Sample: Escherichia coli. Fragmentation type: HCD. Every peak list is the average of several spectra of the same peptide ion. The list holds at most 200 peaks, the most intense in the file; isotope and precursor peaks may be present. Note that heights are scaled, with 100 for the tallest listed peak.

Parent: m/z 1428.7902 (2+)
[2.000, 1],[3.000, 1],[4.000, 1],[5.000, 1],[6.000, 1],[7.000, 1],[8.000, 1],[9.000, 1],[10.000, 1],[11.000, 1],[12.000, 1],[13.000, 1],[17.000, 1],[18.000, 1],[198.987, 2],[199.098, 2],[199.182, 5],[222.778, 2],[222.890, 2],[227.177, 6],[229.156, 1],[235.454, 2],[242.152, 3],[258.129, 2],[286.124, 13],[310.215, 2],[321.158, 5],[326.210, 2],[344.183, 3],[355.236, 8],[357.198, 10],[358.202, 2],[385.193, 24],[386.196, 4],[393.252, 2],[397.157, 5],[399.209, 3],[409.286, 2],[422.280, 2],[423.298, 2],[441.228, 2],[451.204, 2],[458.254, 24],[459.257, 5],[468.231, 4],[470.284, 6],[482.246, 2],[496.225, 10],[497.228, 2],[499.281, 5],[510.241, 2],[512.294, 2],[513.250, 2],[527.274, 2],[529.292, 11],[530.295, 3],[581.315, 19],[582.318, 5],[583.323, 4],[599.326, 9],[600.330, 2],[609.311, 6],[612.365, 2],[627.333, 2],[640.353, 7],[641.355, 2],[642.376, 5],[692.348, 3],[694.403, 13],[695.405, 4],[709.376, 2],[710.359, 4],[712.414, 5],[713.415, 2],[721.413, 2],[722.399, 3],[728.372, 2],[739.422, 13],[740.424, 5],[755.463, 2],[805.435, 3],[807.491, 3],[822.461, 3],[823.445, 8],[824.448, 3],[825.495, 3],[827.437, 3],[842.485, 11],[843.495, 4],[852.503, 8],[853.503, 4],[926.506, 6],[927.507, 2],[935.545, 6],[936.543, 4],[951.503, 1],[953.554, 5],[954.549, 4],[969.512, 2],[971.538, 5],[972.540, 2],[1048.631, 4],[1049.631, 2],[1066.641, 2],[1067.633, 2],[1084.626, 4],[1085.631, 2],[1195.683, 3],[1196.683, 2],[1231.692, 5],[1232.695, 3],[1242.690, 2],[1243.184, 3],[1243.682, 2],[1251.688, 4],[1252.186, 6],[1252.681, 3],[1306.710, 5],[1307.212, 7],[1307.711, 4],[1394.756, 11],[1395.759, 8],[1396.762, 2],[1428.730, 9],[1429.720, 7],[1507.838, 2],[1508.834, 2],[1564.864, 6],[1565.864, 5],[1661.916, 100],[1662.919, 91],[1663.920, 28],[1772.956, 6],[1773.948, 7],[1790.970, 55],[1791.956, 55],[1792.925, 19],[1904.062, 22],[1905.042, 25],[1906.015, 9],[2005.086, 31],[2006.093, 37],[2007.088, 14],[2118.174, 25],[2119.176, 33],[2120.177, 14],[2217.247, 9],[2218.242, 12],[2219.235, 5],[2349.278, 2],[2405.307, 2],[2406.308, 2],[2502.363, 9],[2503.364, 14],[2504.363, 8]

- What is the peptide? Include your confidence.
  {"ILQPGMVLTIEPGIYFIESLLAPWR": "99%"}

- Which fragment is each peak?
  458.254: y3
529.292: y4
642.376: y5
755.463: y6
971.538: y8
1084.626: y9
1231.692: y10
1394.756: y11
1507.838: y12
1564.864: y13
1661.916: y14
1790.970: y15
2005.086: y17
2118.174: y18
2217.247: y19
2405.307: y21
2502.363: y22
1251.688: y22^2
227.177: b2
355.236: b3
640.353: b6
739.422: b7
852.503: b8
953.554: b9
1066.641: b10
1195.683: b11
441.228: y3-NH3
822.461: y14-H2O^2
1242.690: y22-H2O^2
1306.710: y23-H2O^2
721.413: b7-H2O
722.399: b7-NH3
935.545: b9-H2O
1048.631: b10-H2O
199.182: a2
612.365: a6
242.152: internal LQ
286.124: internal PGM
344.183: internal TIE
385.193: internal PGMV
599.326: internal PGMVLT
386.196: internal PGMV+i
459.257: y3+i
530.295: y4+i
600.330: internal PGMVLT+i
641.355: b6+i
740.424: b7+i
853.503: b8+i
936.543: b9-H2O+i
954.549: b9+i
972.540: y8+i
1049.631: b10-H2O+i
1067.633: b10+i
1085.631: y9+i
1196.683: b11+i
1232.695: y10+i
1243.184: y22-H2O^2+i
1243.682: y22-H2O^2+2i
1252.186: y22^2+i
1252.681: y22^2+2i
1307.212: y23-H2O^2+i
1307.711: y23-H2O^2+2i
1395.759: y11+i
1396.762: y11+2i
1508.834: y12+i
1565.864: y13+i
1662.919: y14+i
1663.920: y14+2i
1791.956: y15+i
2006.093: y17+i
2007.088: y17+2i
2119.176: y18+i
2120.177: y18+2i
2218.242: y19+i
2219.235: y19+2i
2406.308: y21+i
2503.364: y22+i
2504.363: y22+2i